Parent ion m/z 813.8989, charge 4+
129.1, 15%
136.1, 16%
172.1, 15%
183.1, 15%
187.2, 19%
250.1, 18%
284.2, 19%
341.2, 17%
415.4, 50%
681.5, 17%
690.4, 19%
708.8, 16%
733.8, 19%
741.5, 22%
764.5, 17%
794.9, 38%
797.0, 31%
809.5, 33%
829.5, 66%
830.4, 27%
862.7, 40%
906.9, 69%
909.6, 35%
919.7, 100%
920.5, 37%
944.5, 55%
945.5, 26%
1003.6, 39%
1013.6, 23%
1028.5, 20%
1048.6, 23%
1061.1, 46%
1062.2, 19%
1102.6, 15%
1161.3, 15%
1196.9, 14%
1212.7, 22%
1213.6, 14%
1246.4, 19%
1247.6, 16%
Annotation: [(250.1, "y2 +CK"), (829.5, "y7"), (415.4, "y7++"), (944.5, "y8 +D"), (1048.6, "y20++"), (1028.5, "b9"), (862.7, "b15++"), (919.7, "b17++ +GG"), (1003.6, "b19++ +PA"), (1061.1, "b20++ +D"), (741.5, "b21+++ +T"), (1212.7, "b23++ +SD"), (129.1, "y1-H2O"), (1013.6, "y9-H2O"), (1102.6, "b21-H2O++"), (809.5, "parent-H2O++++"), (830.4, "y7 13C"), (945.5, "y8 13C")]
Top candidate: MAQDLKDIIEHLNMAGGPADTSDPLQQICK
Match confidence: high
Formula: C137H226N38O47S3; Monoisotopic mass: 3251.5625 Da; Share of listed intensity explained: 56%; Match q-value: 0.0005; Source protein: Nuclear pore glycoprotein p62 (Nup62, Q63850); Taxon: Mus musculus; Neutral mass: 3251.566 Da

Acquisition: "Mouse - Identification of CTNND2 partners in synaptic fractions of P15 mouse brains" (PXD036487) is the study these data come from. The analysed material came from Mus musculus. Proteins were proteolysed with trypsin. The instrument in this experiment was Orbitrap Fusion; ions were fragmented by HCD. The fragment scans are low resolution (about ±0.5 m/z).